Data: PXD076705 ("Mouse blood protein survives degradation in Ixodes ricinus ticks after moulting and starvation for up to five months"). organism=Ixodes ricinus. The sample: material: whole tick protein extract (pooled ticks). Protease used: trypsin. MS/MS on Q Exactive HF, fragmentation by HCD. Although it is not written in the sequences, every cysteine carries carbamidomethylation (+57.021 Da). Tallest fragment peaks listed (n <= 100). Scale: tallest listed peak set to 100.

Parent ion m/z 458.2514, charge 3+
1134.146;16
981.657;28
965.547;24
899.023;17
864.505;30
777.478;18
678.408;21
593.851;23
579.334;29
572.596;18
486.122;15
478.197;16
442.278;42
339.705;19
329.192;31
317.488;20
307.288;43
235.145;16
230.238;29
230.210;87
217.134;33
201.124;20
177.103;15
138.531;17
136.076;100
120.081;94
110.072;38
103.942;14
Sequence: YPFTSVVHLGPR
Conf.: 0.99
Other contenders: -
Chemical formula: C65H97N17O16
Theoretical neutral mass: 1371.7299 Da
Precursor mass error: +1.8 ppm
Bonds covered: 7 of 11
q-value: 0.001
Assignments:
| m/z | ion |
|---|---|
| 110.072 | imm H |
| 120.081 | imm F |
| 136.076 | imm Y |
| 329.192 | y3 |
| 339.705 | y6++ |
| 442.278 | y4 |
| 579.334 | y5 |
| 678.408 | y6 |
| 777.478 | y7 |
| 864.505 | y8 |
| 965.547 | y9 |